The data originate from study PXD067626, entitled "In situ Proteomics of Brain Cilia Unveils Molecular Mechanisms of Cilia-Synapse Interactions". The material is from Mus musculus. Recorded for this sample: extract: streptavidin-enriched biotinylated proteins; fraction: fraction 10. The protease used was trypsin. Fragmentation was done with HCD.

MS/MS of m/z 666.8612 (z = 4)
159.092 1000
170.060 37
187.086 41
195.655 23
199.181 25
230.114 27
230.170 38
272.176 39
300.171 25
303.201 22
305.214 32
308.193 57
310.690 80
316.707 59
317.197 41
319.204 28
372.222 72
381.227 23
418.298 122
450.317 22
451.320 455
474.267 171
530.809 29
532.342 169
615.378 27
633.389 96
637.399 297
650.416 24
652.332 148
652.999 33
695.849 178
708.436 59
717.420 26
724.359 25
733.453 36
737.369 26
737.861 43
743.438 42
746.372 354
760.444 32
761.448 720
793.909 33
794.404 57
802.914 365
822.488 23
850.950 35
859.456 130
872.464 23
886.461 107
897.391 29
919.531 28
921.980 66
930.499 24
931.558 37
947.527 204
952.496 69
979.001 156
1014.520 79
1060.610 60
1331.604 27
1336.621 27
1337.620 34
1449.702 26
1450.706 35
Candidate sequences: {"[TMTpro]-INTQWLLTSGTTEANAWK[TMTpro] and a sodium ion in place of a proton (+21.982 Da), position not fixed by the fragments": "good, 90%"}
Source protein: Streptavidin (P22629)
Protein positions: 128-145
Observed mass: 2663.416 Da
Ion assignments:
imm(W): 159.092
b4: 761.448
y1: 451.320
y12++: 802.914
y11++: 746.372
y2: 637.399
b5: 947.527
y10++: 695.849
b2: 532.342
y9++: 652.332
y13++: 859.456
b1: 418.298
b3: 633.389
y2-NH3++: 310.690
y14++: 952.496
b6: 1060.610
y3: 708.436
y12-NH3++: 794.404
y11-NH3++: 737.861
b4-H2O: 743.438
internal WL-CO: 272.176
a4: 733.453
y13-NH3++: 850.950
y12-H2O++: 793.909
cleaved tag: 305.214
a5: 919.531
y2++: 319.204
internal TQ: 230.114
b3-H2O: 615.378
y11-H2O++: 737.369
internal WL: 300.171
b5-NH3: 930.499